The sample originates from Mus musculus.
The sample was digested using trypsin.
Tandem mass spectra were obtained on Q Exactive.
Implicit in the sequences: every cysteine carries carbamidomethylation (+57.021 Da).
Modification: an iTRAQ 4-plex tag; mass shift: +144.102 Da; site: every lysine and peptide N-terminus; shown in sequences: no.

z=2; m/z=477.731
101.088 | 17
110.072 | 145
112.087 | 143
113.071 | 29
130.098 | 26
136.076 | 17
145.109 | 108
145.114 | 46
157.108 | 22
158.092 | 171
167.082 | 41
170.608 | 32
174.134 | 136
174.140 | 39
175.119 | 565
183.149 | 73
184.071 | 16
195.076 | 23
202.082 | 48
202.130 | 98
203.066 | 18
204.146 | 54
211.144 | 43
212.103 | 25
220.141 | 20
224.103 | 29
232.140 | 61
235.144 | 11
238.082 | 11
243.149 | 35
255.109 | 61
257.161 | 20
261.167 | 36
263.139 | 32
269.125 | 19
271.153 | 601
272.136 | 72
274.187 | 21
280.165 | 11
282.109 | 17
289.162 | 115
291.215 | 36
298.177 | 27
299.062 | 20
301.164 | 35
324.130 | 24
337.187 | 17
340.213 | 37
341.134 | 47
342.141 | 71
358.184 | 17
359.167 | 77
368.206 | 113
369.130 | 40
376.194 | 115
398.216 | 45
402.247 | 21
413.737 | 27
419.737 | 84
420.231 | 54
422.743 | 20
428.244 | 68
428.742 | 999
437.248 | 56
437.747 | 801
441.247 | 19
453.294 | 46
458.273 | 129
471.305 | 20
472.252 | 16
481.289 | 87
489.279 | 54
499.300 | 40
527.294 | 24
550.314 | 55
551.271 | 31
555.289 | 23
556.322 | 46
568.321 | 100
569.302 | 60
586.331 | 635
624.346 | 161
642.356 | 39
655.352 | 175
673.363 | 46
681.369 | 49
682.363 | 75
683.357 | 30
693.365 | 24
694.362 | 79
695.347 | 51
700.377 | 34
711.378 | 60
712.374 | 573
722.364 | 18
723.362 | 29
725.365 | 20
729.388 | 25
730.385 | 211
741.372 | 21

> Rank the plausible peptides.
GS(+79.97)PLSNR (99%)

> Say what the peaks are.
112.087 is R-17 immonium | 145.109 is cleaved tag | 157.108 is y1-18 | 158.092 is y1-17 | 174.134 is a1 | 175.119 is y1 | 183.149 is int. PL-28 | 184.071 is int. SN-18 | 202.082 is int. SN | 202.130 is b1 | 211.144 is int. PL | 271.153 is b2-98 | 272.136 is y2-17 | 280.165 is int. PLS-18 | 289.162 is y2 | 298.177 is int. PLS | 341.134 is a2 | 358.184 is y3-18 | 359.167 is y3-17 | 368.206 is b3-98 | 369.130 is b2 | 376.194 is y3 | 428.742 is p-98^2 | 472.252 is y4-17 | 481.289 is b4-98 | 489.279 is y4 | 568.321 is b5-98 | 569.302 is y5-17 | 586.331 is y5 | 655.352 is y6-98 | 682.363 is b6-98

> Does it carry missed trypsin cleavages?
There are none.